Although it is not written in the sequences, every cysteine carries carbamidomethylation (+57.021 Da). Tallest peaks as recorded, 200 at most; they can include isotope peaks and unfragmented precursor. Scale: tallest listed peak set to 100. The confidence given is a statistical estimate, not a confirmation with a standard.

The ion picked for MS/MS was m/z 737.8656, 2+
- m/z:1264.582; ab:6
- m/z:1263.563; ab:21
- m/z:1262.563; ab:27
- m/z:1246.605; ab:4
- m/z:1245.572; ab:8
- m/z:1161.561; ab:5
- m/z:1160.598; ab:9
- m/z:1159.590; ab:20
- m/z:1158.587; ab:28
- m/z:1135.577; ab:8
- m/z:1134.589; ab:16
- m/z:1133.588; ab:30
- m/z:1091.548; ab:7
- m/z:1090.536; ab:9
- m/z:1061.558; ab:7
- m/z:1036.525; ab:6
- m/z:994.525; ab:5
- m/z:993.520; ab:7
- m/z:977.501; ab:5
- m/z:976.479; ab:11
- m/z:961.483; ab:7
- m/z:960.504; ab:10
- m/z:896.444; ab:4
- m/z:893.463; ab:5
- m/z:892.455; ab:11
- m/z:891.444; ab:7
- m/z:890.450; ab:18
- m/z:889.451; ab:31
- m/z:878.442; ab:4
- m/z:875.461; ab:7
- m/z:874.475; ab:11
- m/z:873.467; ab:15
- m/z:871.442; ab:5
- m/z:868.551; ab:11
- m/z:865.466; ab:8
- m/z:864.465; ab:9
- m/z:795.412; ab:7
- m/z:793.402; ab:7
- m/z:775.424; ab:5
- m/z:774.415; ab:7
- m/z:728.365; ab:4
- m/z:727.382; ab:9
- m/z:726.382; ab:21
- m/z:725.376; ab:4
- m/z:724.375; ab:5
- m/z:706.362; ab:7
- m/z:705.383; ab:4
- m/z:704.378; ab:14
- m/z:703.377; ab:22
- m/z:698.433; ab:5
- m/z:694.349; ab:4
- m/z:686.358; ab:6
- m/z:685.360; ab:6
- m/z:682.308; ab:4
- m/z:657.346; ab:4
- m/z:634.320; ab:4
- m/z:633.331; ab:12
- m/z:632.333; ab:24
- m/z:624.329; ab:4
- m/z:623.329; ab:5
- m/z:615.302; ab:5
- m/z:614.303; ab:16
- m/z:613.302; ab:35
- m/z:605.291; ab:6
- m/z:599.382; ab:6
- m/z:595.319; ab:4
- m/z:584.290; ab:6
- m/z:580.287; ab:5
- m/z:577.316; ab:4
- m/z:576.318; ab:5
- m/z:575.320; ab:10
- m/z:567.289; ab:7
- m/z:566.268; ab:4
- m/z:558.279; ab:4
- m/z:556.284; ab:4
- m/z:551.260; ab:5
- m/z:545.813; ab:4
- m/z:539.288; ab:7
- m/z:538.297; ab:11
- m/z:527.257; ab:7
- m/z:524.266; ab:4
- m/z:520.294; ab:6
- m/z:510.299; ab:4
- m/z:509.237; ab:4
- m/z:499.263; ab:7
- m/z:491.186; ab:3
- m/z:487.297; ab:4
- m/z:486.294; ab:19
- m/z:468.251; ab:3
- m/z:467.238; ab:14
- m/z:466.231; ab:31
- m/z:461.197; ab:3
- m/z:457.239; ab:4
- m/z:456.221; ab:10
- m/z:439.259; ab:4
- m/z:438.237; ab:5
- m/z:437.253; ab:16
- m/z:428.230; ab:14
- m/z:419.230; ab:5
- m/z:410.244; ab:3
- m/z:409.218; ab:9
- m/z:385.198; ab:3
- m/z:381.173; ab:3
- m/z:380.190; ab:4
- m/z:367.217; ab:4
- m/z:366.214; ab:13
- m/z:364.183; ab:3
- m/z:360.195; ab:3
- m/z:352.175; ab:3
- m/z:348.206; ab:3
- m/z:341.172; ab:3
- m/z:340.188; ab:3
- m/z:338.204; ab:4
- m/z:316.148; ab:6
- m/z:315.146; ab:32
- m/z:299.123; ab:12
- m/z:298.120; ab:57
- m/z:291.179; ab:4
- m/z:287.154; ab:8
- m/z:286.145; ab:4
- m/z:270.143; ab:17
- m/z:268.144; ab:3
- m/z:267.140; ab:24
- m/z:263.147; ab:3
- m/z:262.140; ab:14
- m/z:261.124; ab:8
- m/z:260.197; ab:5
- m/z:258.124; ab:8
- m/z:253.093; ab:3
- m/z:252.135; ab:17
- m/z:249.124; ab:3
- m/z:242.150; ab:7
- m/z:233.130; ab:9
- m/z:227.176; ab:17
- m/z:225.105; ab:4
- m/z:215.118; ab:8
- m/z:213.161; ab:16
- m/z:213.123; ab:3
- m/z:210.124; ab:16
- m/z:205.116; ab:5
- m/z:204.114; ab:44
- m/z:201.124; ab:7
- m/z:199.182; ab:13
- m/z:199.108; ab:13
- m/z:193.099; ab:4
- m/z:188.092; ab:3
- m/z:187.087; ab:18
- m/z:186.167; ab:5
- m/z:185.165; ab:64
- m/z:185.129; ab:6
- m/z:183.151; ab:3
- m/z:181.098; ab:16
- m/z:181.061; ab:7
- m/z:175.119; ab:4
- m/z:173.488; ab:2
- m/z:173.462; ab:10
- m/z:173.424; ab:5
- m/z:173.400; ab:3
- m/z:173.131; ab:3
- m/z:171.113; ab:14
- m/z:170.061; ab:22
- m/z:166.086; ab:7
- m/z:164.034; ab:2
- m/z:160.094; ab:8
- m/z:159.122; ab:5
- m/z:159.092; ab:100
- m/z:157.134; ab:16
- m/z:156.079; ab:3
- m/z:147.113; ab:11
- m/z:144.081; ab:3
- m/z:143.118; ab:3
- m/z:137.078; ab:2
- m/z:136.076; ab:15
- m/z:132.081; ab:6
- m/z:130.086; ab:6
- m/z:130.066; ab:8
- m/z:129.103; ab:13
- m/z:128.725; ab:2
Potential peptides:
  VLGDNSYLFGFDK, probability 0.99
Modified residues: none | Theoretical neutral mass: 1473.7140 Da | Error: +1.8 ppm | Share of listed intensity explained: 23% | Cleavages seen: 9 of 12 | Source protein: MORN repeat protein (HMPREF0397_0361, D5RAX6) | Species: Fusobacterium nucleatum | Observed mass: 1473.717 Da | Order taken from the database: V1-L2, G3-D4, G10-F11
Peak assignments:
mz,ion
129.103,y1-H2O
130.086,y1-NH3
136.076,imm Y
137.078,imm Y isotope
147.113,y1
185.165,a2
186.167,a2 isotope
213.161,b2
262.140,y2
466.231,y4
467.238,y4 isotope
613.302,y5
614.303,y5 isotope
615.302,y5 2nd isotope
726.382,y6
727.382,y6 isotope
871.442,y7-H2O
889.451,y7
890.450,y7 isotope
976.479,y8
1090.536,y9
1091.548,y9 isotope
1262.563,y11
1263.563,y11 isotope

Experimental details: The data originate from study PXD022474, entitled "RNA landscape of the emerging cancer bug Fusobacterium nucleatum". The sample was sourced from Fusobacterium nucleatum subsp. nucleatum ATCC 23726. The sample: strain: ATCC 23726. The protease here was trypsin. MS instrument: Orbitrap Fusion | fragmentation: HCD.